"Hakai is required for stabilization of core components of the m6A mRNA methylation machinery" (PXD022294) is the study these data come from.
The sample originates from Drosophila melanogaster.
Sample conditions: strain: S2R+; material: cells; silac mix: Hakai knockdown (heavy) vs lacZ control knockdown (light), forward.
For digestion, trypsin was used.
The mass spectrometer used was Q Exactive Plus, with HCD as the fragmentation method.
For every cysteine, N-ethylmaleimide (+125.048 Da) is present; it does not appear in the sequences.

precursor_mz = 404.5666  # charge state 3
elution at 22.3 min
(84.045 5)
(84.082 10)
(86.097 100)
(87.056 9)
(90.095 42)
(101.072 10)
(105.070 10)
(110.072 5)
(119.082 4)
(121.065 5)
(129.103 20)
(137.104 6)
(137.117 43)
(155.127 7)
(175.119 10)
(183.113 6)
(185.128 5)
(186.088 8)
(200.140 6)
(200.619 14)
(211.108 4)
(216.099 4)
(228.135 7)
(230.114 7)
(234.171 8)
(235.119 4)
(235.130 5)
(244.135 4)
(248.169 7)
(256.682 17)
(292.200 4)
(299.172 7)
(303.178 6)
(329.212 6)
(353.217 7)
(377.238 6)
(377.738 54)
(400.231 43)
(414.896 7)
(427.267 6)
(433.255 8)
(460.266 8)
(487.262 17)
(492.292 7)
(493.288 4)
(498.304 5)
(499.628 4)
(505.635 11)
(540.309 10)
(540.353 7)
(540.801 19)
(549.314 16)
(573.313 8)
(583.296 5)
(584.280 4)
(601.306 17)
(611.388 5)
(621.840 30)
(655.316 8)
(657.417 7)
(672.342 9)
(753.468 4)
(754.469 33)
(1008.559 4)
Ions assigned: y1+ = 175.12 | y2+ = 303.18 | y3+ = 400.23 | y3++ = 200.62 | y4+ = 487.26 | y4++ = 244.14 | y5+ = 601.31 | y6+ = 672.34 | b4+ = 427.27 | b5+ = 540.35 | b6+ = 611.39 | y4-H2O++ = 235.13 | y5-H2O+ = 583.30 | y5-NH3+ = 584.28 | y6-NH3+ = 655.32 | y10-H2O++ = 540.80 | internal NAL = 299.17 | immonium Q-NH3 = 84.05 | immonium K-NH3 = 84.08 | immonium L/I = 86.10 | immonium N = 87.06 | immonium Q = 101.07
Proposed peptide: LKNALANSPQR
Confidence: near certain
Modified residues: none | Molecular formula: C51H90N18O16 | Share of listed intensity explained: 41% | Bonds covered: 7 of 10 | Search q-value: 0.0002 | Residues the ladder does not order: L1-A4